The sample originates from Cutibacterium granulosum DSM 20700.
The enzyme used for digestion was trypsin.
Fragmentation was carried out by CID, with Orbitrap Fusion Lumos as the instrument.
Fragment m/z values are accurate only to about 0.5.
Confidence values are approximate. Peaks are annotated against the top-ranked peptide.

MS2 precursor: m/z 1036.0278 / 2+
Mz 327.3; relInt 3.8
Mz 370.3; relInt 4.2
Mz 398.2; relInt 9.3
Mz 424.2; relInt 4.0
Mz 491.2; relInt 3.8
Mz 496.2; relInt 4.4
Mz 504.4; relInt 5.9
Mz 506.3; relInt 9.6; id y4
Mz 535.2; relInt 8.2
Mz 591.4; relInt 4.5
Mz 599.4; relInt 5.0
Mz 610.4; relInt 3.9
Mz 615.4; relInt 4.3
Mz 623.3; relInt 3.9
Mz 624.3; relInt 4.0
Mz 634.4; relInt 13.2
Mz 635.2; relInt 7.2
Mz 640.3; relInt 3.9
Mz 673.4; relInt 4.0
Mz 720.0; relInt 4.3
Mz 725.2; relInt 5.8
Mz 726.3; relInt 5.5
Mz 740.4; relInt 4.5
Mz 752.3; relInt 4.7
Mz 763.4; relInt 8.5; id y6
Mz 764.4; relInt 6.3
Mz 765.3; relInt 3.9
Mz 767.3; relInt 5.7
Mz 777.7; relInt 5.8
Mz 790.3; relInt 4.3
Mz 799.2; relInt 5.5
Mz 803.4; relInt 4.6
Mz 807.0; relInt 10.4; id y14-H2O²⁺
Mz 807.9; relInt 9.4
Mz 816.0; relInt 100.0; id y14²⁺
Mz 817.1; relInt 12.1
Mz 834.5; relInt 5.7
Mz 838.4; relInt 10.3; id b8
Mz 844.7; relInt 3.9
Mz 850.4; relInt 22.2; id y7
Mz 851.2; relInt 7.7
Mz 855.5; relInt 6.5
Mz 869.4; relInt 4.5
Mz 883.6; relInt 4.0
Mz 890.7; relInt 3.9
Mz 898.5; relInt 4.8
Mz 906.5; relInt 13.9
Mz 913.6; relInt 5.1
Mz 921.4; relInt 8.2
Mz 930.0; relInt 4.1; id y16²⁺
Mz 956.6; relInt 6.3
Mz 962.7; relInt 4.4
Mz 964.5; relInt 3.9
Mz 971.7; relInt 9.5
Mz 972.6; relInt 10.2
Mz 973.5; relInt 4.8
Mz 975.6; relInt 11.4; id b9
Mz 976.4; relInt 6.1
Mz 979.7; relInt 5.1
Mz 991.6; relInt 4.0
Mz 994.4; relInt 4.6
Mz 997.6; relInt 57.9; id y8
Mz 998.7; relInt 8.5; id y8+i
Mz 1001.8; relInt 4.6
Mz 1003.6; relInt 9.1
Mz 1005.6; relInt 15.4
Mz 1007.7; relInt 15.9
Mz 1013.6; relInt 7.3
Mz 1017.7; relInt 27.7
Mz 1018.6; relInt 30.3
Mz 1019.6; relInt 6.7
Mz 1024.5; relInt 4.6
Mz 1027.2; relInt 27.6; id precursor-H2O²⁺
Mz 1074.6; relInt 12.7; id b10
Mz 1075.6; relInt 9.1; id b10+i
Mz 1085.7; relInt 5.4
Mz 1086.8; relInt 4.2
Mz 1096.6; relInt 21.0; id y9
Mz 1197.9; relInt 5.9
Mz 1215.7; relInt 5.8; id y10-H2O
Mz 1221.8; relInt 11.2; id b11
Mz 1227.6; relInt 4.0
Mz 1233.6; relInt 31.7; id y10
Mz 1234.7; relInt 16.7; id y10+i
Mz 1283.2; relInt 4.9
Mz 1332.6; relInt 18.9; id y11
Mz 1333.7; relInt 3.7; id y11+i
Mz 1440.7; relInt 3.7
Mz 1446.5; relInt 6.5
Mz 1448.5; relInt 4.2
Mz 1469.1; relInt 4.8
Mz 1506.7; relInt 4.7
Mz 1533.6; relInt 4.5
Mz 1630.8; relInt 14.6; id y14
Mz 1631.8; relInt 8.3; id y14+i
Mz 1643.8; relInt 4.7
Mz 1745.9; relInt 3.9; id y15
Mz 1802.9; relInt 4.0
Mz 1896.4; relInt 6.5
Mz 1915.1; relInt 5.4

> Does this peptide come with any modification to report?
The answer is no.

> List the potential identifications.
LVIDPSNVHVFSQETTER (prob. 99%)

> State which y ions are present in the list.
y4, y6, y7, y8, y9, y10, y11, y14, y15 and y16.

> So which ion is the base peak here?
The ion y14²⁺ gives the peak at m/z 816.0; it corresponds to the last 14 residues (PSNVHVFSQETTER), charge 2+.

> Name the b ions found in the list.
b8, b9, b10 and b11.

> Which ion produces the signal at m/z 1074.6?
Ion: b10. m/z: 1074.6. Corresponds to the first 10 residues (LVIDPSNVHV), charge 1+.